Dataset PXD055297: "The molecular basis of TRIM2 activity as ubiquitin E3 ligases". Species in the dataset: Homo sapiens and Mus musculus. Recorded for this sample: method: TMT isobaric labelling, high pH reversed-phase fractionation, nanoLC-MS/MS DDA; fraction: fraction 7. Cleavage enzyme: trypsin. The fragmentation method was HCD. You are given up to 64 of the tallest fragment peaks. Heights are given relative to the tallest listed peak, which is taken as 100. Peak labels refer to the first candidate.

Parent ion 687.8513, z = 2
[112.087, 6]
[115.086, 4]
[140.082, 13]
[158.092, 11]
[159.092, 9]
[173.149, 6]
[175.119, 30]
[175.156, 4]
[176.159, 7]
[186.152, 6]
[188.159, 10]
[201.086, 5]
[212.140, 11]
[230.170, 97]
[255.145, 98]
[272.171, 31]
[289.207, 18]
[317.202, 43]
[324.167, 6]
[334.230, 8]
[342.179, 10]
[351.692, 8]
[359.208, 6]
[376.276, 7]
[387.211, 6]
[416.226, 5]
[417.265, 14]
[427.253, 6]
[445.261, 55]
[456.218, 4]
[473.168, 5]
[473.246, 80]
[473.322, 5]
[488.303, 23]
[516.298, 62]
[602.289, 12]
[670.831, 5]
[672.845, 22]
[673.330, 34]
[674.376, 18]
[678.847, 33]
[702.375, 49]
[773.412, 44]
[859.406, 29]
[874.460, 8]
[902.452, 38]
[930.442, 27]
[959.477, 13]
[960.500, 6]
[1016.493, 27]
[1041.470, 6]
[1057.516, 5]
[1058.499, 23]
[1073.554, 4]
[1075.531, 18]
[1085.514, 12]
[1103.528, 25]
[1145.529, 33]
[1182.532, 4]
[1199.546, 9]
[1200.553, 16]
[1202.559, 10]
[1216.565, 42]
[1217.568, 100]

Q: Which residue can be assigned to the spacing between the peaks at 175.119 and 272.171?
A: The peaks are 97.052 apart, matching proline (P) with residue mass 97.053.

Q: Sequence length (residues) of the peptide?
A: A total of 11 residues.

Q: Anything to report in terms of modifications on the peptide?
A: Yes, it is modified: a TMT 6/10/11-plex tag on the N-terminus.

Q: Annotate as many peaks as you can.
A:
m/z 112.087: immonium R-NH3
m/z 158.092: y1-NH3
m/z 159.092: immonium W
m/z 175.119: y1
m/z 201.086: AE internal
m/z 230.170: cleaved tag
m/z 255.145: y2-NH3
m/z 272.171: y2
m/z 289.207: a1
m/z 317.202: b1
m/z 342.179: y3-NH3
m/z 416.226: y4
m/z 417.265: a2
m/z 427.253: b2-H2O
m/z 445.261: b2
m/z 456.218: y5-NH3
m/z 473.246: y5
m/z 488.303: a3
m/z 516.298: b3
m/z 602.289: y6
m/z 673.330: y7
m/z 678.847: prec-H2O²⁺
m/z 702.375: b4
m/z 773.412: b5
m/z 859.406: y8
m/z 874.460: a6
m/z 902.452: b6
m/z 930.442: y9
m/z 959.477: b7
m/z 1016.493: b8
m/z 1041.470: y10-NH3
m/z 1058.499: y10
m/z 1075.531: a9
m/z 1085.514: b9-H2O
m/z 1103.528: b9

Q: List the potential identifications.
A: [TMT6plex]-SQAWAEGGSPR 99%